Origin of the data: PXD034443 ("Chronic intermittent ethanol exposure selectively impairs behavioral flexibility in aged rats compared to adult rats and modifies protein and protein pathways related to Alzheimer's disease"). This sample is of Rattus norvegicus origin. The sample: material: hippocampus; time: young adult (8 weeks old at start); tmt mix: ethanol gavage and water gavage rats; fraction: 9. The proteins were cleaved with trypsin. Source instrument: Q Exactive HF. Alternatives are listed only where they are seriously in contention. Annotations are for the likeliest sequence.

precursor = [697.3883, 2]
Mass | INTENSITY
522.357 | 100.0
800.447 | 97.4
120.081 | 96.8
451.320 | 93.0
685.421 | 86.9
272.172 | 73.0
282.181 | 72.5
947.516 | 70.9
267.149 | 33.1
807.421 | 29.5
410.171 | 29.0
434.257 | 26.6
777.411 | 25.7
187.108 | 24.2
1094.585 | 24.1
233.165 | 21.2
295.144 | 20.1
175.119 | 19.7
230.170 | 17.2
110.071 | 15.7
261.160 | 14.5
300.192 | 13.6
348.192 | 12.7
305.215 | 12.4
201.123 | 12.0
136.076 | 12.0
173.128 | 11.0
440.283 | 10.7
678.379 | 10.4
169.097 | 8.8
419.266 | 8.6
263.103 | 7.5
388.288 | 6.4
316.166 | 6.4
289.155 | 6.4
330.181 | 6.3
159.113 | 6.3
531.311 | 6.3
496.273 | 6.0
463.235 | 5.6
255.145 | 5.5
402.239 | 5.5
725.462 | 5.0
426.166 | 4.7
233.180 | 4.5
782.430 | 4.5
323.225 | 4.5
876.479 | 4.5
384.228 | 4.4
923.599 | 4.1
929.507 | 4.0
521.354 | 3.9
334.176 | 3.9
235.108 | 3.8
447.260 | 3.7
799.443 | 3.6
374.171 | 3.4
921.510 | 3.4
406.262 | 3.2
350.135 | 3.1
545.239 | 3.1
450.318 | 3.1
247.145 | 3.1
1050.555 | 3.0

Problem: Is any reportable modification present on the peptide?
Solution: Modified: yes (a TMTpro tag on K9).

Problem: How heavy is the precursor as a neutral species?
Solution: That works out to 1392.762 Da: (m/z − 1.00728) × 2.

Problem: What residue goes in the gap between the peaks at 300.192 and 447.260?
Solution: Peak-to-peak difference 147.068; matches phenylalanine (F), residue mass 147.068.

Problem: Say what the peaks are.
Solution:
120.081  F immonium
136.076  Y immonium
159.113  a2
169.097  b2-H2O
173.128  int. SI-CO
187.108  b2
201.123  int. SI
233.165  int. IF-CO
235.108  int. YA
261.160  int. IF
263.103  int. FD
267.149  int. FF-CO
282.181  b3-H2O
295.144  int. FF
300.192  b3
305.215  intact tag
330.181  int. SIF-H2O
348.192  int. SIF
350.135  int. DYA
410.171  int. FFD
419.266  a4
426.166  int. FDY
447.260  b4
451.320  y1
522.357  y2
685.421  y3
782.430  y4-H2O
800.447  y4
929.507  y5-H2O
947.516  y5
1094.585  y6

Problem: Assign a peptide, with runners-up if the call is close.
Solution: VSIFFDYAK[TMTpro]
Estimated confidence: firm, 99%
Could also be: none